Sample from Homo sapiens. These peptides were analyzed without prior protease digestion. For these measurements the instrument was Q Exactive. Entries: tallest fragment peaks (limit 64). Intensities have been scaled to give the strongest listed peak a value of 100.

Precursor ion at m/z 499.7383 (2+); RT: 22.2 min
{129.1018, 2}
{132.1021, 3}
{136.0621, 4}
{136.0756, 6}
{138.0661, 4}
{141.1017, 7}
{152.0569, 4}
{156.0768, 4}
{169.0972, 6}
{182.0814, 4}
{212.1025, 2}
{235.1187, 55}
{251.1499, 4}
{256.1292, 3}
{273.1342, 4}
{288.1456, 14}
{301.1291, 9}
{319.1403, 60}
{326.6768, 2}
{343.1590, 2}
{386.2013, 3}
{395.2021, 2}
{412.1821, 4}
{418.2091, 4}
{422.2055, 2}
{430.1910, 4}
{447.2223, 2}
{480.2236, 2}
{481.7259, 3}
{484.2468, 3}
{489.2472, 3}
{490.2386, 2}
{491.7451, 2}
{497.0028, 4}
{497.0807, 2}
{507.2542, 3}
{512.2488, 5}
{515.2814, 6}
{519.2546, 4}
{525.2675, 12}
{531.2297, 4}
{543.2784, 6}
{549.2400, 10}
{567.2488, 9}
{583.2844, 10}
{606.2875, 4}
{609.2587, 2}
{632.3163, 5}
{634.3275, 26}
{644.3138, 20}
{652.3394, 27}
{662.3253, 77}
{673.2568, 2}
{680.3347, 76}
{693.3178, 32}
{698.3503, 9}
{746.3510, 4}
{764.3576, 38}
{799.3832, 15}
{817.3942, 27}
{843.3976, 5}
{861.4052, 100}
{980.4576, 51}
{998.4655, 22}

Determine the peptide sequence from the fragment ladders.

Taking the precursor at m/z 499.7383 with its charge of 2+, we get a neutral mass of 997.462 Da.

y ions: C-terminus first, starting mass water plus a proton (19.018):
y1 182.0814: +163.0636 = Y
y2 319.1403: +137.0589 = H
y4 519.2546: +200.1143 = a gap that could be L/I + S, or T + V
y5 606.2875: +87.0329 = S
y6 693.3178: +87.0303 = S
y7 764.3576: +71.0398 = A
y8 861.4052: +97.0476 = P
Last y ion to whole peptide (MH+): 137.06 = H

Starting from a proton (1.007), the b series reads from the N-terminus:
b2 235.1187: +234.1114 = a gap that could be A + Y, or F + S, or H + P
b ion 480.2236: +245.1049 = a stretch that the mass alone does not identify
b ion 567.2488: +87.0252 = S
b ion 680.3347: +113.0859 = L/I
b ion 817.3942: +137.0595 = H
Mass difference, last b ion to MH+ minus H2O: 163.06 = Y

The peptide in the match is HPASSSLHY, at 997.462 Da by calculation. Note that the steps do not separate L from I.

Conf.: 0.99
Annotation:
y8 861.4052
b7-H2O 662.3253
b7 680.3347
y2 319.1403
b2 235.1187
y7 764.3576
y6 693.3178
a7 652.3394
b8 817.3942
prec 998.4655
b8-H2O 799.3832
b3-H2O 288.1456
b6-H2O 549.2400
b6 567.2488
y2-H2O 301.1291
PA-CO internal 141.1017
PA internal 169.0972
PASSSL internal 543.2784
Imm-Y 136.0756
y8-H2O 843.3976
y1 182.0814
y4 519.2546
y5 606.2875
y7-H2O 746.3510
PASSS internal 430.1910
LH internal 251.1499
PAS internal 256.1292
y8-H2O^2 422.2055
PASS internal 343.1590
b5 480.2236